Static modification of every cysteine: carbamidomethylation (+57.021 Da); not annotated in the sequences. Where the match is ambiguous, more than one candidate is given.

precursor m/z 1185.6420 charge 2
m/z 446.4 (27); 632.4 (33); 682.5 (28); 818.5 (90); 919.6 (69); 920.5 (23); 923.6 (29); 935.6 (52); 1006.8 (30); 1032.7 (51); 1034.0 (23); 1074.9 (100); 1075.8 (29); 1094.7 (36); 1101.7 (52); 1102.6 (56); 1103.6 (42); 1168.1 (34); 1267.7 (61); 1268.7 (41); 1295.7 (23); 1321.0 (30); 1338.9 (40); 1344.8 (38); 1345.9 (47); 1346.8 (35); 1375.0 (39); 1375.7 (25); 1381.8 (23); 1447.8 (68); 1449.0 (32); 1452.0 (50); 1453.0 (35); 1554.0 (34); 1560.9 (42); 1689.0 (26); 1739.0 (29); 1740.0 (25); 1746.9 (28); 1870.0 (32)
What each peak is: 446.4 = y4, 632.4 = y6 +SV, 818.5 = y8 +GE, 919.6 = y9 +T, 1032.7 = y10 +L, 1103.6 = y11 +A, 1447.8 = y14 +QES, 1560.9 = y15 +I, 1689.0 = y16 +Q, 682.5 = b7, 923.6 = b9 +QI, 1267.7 = b12 +QES, 1338.9 = b13 +A, 1452.0 = b14 +L, 1739.0 = b17 +TGE, 920.5 = y9 13C, 1268.7 = b12 13C, 1449.0 = y14 13C, 1453.0 = b14 13C, 1740.0 = b17 13C
Likeliest peptide: LIEAAALQIQESALTGESVAVEK, fairly high
Formula: C103H176N26O37 | Error: +0.2 ppm | Intensity explained: 52% | Backbone bonds with an ion: 9 of 22 | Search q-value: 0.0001 | Order not shown by the fragments: L1-L7, Q10-S12, G16-E17, S18-V19, A20-K23

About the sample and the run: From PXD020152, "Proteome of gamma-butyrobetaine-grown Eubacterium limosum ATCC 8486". The sample was obtained from Eubacterium limosum. Sample conditions: strain: ATCC 8486; genome: CP019962.1; material: cells; treatment: gamma-butyrobetaine as growth substrate; dose: 50 mM; medium: defined anaerobic low salt medium. Protein cleavage by trypsin. The instrument was Orbitrap Fusion. Fragment m/z values are accurate only to about 0.5.